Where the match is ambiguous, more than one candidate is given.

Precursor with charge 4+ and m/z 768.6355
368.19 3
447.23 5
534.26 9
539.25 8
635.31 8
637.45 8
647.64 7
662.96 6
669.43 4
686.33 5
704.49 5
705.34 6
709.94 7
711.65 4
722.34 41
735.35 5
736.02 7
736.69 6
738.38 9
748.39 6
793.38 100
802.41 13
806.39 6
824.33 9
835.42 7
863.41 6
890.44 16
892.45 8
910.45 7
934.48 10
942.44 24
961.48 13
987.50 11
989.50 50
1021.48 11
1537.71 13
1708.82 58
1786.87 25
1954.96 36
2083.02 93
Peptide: AKPGPTADPVQTEQQHTPAQPVASTSGSQR (prob. 0.90)
Molecular formula: C128H207N41O47; Calculated mass: 3070.5068 Da; Precursor mass error: +2.0 ppm; Share of listed intensity explained: 61%; Bond coverage: 11 of 29; Protein's organism: Chlamydomonas reinhardtii; Specificity: one end was not made by the enzyme; Order taken from the database: A1-D8, P9-E13, Q14-T17, P18-A19, G27-R30
Matched peaks: [(447.23, "y4"), (534.26, "y5"), (539.25, "int PGPTAD"), (635.31, "y6"), (722.34, "y7"), (738.38, "b8"), (793.38, "y8"), (890.44, "y17++"), (892.45, "y9"), (989.50, "y10"), (1786.87, "b17"), (1954.96, "b19"), (2083.02, "b20")]

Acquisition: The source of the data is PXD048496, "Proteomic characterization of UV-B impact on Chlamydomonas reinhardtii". Source organism: Chlamydomonas reinhardtii. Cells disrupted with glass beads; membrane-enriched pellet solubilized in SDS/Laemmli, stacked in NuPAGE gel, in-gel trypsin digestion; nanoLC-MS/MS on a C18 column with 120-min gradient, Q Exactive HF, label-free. Recorded for this sample: material: cells, membrane-enriched pellet; treatment: control (UV-B blocked); time: 16 h; medium: High Salt Medium. Digest: trypsin. Spectra were acquired on Q Exactive HF.